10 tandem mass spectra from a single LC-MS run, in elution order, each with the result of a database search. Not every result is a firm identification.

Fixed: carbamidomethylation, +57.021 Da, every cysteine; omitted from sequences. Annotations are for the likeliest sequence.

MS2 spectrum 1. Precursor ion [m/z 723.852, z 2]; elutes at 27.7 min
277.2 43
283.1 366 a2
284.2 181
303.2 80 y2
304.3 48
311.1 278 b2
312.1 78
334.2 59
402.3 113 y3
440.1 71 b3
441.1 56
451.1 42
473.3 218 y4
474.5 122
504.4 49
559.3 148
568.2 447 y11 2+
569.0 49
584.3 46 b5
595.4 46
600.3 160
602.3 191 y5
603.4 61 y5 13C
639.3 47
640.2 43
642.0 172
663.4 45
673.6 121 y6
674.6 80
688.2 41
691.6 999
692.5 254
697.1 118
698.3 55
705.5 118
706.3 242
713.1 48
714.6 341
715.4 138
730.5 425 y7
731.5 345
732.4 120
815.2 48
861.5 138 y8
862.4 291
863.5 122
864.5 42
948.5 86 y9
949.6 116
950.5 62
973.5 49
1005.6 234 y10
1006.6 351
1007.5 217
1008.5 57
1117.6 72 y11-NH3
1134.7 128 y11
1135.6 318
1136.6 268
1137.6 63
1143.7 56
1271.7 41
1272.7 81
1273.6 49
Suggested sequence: YFEGSMGAEAVKR with an M+2 precursor
P(correct): 99%
Calculated monoisotopic mass: 1443.6816 Da

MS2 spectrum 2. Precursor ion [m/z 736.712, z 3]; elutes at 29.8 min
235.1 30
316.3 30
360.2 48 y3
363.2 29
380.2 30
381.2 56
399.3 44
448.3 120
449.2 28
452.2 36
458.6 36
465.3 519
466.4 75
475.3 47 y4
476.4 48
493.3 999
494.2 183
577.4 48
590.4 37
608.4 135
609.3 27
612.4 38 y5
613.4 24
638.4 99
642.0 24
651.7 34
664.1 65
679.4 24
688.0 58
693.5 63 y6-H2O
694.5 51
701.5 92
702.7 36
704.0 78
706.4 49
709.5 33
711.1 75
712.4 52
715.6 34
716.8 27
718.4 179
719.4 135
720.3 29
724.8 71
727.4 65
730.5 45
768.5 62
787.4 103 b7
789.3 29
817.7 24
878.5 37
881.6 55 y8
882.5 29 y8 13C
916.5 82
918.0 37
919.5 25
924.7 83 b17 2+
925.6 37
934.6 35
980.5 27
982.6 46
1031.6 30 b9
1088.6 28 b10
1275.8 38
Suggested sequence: RSMVTPDMIGHTIGVHDGRK with an M+1 precursor
P(correct): 99%
Calculated monoisotopic mass: 2206.1099 Da

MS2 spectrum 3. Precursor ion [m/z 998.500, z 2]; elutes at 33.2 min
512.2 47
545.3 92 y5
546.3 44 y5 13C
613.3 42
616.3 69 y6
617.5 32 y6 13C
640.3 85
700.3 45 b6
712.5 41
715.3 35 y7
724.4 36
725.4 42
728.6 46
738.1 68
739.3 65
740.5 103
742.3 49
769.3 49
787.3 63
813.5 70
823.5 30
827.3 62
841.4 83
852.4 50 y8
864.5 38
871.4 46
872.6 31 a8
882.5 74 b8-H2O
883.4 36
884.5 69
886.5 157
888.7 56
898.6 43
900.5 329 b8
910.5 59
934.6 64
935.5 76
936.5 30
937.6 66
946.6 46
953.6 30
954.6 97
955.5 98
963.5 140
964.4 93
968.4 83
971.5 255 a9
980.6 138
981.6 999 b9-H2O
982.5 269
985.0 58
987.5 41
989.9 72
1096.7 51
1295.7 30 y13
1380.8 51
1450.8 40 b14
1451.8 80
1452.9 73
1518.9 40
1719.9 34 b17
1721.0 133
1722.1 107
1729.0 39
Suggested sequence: HMVQGFTVVSGHVAPGDTR with an M+1 precursor
P(correct): 85%
Calculated monoisotopic mass: 1993.9792 Da

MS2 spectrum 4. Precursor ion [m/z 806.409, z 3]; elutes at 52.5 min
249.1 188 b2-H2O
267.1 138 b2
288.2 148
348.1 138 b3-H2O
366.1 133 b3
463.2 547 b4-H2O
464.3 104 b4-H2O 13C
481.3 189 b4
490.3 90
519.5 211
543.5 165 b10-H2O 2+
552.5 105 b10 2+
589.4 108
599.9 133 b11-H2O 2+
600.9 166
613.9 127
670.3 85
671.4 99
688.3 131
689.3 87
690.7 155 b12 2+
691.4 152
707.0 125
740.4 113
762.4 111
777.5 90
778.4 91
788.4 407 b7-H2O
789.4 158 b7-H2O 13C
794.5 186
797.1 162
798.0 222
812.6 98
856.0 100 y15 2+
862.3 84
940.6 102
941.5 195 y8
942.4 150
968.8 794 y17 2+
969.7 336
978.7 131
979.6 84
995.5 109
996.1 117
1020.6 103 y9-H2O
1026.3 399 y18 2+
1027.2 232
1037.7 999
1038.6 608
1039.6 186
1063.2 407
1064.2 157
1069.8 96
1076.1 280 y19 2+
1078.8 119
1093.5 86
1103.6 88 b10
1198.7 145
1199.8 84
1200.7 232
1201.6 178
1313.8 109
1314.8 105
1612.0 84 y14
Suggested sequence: EHVDPEVPTVLYPSIHLN[+0.9840]DNK
P(correct): 50%
Next best: EHVDPEVPTVLYPSIHLNDNK with an M+1 precursor (20%); EHVDPEVPTVLYPSIHLNDN[+0.9840]K (15%)

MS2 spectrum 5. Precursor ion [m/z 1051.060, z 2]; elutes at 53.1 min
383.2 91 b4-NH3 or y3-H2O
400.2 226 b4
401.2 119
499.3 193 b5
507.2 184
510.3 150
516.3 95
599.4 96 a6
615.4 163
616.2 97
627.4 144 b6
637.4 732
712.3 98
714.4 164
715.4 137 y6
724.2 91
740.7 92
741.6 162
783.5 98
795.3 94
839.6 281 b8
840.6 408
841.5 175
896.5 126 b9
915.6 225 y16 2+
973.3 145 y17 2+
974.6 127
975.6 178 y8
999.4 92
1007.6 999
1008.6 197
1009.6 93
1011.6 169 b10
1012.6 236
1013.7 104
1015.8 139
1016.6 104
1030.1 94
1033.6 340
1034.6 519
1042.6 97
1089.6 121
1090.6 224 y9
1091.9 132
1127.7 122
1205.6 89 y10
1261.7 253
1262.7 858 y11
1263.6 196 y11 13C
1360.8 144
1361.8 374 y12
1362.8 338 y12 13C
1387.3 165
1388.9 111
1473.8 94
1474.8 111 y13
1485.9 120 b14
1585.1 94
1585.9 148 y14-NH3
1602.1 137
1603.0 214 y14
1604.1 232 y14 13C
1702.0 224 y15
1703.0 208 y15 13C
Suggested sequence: VGDKVQIVGDDLFVTNPQ[+0.9840]R
P(correct): 60%
Next best: VGDKVQIVGDDLFVTN[+0.9840]PQR (30%)

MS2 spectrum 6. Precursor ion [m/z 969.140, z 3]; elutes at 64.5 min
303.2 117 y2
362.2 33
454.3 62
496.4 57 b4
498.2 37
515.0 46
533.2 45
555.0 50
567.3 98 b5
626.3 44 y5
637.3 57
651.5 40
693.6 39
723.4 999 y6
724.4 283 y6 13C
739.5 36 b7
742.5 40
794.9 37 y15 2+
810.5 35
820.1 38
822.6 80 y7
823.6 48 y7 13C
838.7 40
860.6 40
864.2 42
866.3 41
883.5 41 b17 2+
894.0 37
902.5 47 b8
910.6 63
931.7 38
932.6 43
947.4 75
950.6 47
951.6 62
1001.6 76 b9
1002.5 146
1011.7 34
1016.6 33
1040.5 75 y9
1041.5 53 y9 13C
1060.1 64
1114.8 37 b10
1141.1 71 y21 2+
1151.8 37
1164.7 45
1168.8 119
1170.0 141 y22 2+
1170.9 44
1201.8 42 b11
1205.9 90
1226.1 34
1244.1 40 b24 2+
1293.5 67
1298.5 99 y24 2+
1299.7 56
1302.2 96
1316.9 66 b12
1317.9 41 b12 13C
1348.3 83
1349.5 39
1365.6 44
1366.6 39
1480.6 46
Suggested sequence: IPVWAGDYVLSDYGTGAVM[+15.9949]AVPAHDQR with an M+1 precursor
P(correct): 98%
Calculated monoisotopic mass: 2903.3912 Da

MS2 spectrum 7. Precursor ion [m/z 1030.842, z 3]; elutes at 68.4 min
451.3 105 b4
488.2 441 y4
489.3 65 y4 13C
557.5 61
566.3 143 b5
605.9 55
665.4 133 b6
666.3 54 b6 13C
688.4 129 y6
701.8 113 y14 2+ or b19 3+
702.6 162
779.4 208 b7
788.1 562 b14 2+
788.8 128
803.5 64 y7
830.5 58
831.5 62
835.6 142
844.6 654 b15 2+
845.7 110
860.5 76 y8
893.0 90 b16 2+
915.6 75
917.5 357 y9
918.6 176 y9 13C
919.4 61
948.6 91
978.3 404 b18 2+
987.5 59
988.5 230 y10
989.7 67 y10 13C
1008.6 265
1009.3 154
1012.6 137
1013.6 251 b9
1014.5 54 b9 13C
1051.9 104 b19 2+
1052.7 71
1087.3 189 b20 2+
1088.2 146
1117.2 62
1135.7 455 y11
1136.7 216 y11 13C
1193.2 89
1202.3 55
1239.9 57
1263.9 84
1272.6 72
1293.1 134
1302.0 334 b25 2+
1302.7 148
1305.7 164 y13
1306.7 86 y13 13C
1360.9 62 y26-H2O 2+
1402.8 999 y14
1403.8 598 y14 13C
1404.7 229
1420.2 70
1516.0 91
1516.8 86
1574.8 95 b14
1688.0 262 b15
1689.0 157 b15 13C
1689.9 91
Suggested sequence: HDVVDVNPHTLMTDIPGIFAGGDTVPSER with an M+1 precursor
P(correct): 99%
Calculated monoisotopic mass: 3088.4924 Da

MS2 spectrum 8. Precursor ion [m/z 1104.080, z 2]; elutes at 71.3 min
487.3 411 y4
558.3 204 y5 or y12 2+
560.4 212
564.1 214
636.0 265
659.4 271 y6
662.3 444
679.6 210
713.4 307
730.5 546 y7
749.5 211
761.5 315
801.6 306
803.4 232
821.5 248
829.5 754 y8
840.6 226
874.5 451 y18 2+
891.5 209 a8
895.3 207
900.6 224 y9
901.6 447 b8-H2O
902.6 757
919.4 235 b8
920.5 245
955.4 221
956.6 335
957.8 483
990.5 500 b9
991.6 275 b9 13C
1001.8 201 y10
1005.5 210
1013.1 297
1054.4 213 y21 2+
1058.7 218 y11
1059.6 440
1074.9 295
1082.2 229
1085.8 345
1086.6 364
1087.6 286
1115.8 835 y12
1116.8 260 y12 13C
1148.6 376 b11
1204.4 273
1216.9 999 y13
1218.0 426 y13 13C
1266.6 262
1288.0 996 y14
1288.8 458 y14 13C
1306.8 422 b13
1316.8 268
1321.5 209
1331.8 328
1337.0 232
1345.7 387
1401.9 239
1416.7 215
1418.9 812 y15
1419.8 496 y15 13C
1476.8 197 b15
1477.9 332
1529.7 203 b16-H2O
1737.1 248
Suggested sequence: VM[+15.9949]IVDDVMATGGTAVATANLLK with an M+1 precursor
P(correct): 95%
Calculated monoisotopic mass: 2205.1385 Da

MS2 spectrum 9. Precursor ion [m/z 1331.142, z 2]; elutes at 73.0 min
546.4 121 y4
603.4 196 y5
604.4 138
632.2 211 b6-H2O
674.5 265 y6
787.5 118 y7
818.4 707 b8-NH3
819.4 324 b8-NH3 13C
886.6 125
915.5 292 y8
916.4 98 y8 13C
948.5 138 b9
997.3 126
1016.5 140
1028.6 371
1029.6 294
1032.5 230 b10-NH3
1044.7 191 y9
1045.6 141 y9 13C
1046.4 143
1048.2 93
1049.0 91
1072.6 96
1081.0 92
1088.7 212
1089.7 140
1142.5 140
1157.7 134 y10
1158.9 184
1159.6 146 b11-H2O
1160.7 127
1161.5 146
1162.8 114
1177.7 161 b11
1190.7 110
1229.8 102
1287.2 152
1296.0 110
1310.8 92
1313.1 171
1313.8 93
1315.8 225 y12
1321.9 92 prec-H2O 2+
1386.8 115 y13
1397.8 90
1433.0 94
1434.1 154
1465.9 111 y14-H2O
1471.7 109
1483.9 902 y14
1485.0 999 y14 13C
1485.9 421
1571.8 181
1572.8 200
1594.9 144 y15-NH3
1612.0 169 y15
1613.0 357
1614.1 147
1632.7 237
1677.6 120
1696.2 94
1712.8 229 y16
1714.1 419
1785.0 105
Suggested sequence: QGSFDDNALTQPAGTLEQLAGGQWR with an M+1 precursor
P(correct): 99%
Calculated monoisotopic mass: 2659.2627 Da

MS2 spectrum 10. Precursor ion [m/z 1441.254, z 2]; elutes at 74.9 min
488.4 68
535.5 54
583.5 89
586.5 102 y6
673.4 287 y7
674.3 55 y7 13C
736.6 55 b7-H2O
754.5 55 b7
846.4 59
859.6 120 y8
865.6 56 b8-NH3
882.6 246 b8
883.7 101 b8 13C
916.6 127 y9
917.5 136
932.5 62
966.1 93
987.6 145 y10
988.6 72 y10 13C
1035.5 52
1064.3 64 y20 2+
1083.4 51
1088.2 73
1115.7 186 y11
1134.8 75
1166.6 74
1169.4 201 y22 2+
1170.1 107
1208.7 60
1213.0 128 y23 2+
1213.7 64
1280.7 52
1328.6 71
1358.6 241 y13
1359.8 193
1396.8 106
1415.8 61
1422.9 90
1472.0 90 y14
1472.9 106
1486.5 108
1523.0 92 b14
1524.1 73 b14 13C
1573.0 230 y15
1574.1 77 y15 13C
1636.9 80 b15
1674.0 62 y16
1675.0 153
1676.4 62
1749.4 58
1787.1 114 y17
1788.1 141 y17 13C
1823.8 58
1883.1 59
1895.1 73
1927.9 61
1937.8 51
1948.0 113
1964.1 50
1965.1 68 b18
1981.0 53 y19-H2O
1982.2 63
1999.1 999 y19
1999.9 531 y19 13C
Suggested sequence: LMIVSPLQPDLTTLNEQAGWSTGVPGR with an M+1 precursor
P(correct): 98%
Calculated monoisotopic mass: 2879.4851 Da

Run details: This sample is of Cutibacterium granulosum DSM 20700 origin. enzyme=trypsin. Fragmentation by CID; spectra measured on Orbitrap Fusion Lumos. Fragment m/z values are accurate only to about 0.5.